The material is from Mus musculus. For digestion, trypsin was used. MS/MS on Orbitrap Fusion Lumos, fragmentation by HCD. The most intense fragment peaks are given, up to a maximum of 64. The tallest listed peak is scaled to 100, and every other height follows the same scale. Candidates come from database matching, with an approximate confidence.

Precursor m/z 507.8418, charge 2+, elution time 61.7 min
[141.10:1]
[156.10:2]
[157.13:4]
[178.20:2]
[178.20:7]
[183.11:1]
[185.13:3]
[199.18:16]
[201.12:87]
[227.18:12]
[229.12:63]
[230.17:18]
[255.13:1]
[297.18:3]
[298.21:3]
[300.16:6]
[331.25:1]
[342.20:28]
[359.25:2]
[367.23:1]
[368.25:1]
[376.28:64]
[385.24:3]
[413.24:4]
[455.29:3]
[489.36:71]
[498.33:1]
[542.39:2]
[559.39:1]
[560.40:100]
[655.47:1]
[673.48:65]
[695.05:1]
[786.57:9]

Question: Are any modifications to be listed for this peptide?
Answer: Reportable modification: yes; a TMT 6/10/11-plex tag on K7.

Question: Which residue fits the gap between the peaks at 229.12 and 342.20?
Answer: The gap is 113.08, which matches leucine or isoleucine (L/I), residue mass 113.08.

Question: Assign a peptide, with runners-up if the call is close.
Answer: DIILALK[TMT6plex]
Probability: 98%

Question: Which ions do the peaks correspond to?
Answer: y3 (560.40); a2 (201.12); y2 (489.36); y4 (673.48); y1 (376.28); b2 (229.12); b3 (342.20); tag ion (230.17); II-28 internal (199.18); II internal (227.18); y5 (786.57); LA-28 internal (157.13); LA internal (185.13); b4 (455.29); ILA internal (298.21); y1-17 (359.25); y3-18 (542.39); y4-18 (655.47)

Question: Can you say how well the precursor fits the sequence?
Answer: Theoretical m/z 507.8417; mass error +0.3 ppm.